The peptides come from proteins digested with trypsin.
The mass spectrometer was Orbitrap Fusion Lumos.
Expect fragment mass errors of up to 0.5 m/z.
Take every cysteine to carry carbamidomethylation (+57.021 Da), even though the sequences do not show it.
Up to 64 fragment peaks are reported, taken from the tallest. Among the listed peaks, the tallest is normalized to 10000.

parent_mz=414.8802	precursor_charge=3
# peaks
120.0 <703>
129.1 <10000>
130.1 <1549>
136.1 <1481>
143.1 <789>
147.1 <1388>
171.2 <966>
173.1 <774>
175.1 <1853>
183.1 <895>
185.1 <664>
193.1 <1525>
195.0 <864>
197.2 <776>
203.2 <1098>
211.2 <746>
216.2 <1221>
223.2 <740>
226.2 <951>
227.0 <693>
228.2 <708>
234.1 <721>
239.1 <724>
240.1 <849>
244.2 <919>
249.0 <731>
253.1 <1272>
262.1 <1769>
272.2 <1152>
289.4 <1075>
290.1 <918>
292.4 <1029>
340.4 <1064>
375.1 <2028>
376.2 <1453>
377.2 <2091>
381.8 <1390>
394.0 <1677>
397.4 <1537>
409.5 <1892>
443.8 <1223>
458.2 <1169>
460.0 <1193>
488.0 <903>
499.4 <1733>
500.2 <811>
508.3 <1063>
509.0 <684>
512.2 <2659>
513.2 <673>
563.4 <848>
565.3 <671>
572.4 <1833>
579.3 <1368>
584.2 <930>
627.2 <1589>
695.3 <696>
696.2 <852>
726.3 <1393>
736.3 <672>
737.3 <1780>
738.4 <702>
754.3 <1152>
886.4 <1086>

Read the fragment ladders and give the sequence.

A precursor at m/z 414.8802 with charge 3+ means a neutral mass of 1241.619 Da.

Reading from the C-terminal end, the y series starts at water plus a proton (19.018):
y1 175.1: +156.1 = R
y2 262.1: +87.0 = S
y3 375.1: +113.0 = L/I
y4 512.2: +137.1 = H
y5 627.2: +115.0 = D
y6 726.3: +99.1 = V
y7 886.4: +160.1 = C(+57.02)
What is left from the last y ion to MH+: 356.2 = residues not identified by this step

Sequence with mass gaps: [356.2]CVDHLSR. Any L could be I.

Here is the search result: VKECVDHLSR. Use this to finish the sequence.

VKE accounts for the 356.2 gap (calc. 356.206).
Calculated mass 1241.619 Da; observed 1241.619 Da.

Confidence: 99%
Peak annotations: 175.1 -> y1+ | 211.2 -> b2-NH3+ | 228.2 -> b2+ | 262.1 -> y2+ | 375.1 -> y3+ | 443.8 -> y7++ | 508.3 -> y8++ | 512.2 -> y4+ | 513.2 -> y4+ M+1 | 572.4 -> y9++ | 627.2 -> y5+ | 726.3 -> y6+ | 886.4 -> y7+